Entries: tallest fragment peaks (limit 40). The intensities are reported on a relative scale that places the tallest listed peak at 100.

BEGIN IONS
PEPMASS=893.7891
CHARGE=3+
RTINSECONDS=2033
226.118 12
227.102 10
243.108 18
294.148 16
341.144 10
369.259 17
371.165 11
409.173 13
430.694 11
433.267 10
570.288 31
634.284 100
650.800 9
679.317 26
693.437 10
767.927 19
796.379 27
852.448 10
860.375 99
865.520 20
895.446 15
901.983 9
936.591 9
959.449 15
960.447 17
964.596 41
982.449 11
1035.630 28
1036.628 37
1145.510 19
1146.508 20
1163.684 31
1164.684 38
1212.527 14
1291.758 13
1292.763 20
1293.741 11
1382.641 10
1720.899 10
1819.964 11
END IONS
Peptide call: VLRPQVTAVAQQN[Deamidated]QGEVPEPQDM[Oxidation]K 0.50 / VLRPQVTAVAQQNQGEVPEPQDM[Oxidation]K selected as M+1 0.25 / VLRPQVTAVAQQNQ[Deamidated]GEVPEPQDM[Oxidation]K 0.20
Protein match: Cytoplasmic dynein 1 heavy chain 1 (DYNC1H1, Q14204)
Protein's organism: Homo sapiens
Labelled peaks for the first candidate: int(PQ) (226.118), int(PE) (227.102), y_2 (294.148), int(PQD) (341.144), b_3 (369.259), y_3 (409.173), y_7++ (430.694), b_8++ (433.267), y_5-CH4SO (570.288), y_5 (634.284), b_6 (693.437), b_14++ (767.927), y_7-CH4SO (796.379), b_16-NH3++ (852.448), y_7 (860.375), b_8 (865.520), y_8-CH4SO (895.446), b_17-NH3++ (901.983), a_9 (936.591), y_8 (959.449), y_8 13C (960.447), b_9 (964.596), b_10 (1035.630), y_10 (1145.510), y_10 13C (1146.508), b_11 (1163.684), b_11 13C (1164.684), b_12 (1291.758), b_12 13C (1292.763), b_16 (1720.899), b_17 (1819.964)

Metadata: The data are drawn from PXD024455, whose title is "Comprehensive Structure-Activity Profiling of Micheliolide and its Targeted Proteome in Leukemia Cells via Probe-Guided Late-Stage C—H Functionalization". Sample species: Homo sapiens. Sample details: strain: M9-ENL1; material: cell lysate; extract: neutravidin pull-down with biotinylated micheliolide probe. Enzymatic digestion was performed using trypsin. MS instrument: Q Exactive Plus | fragmentation: HCD.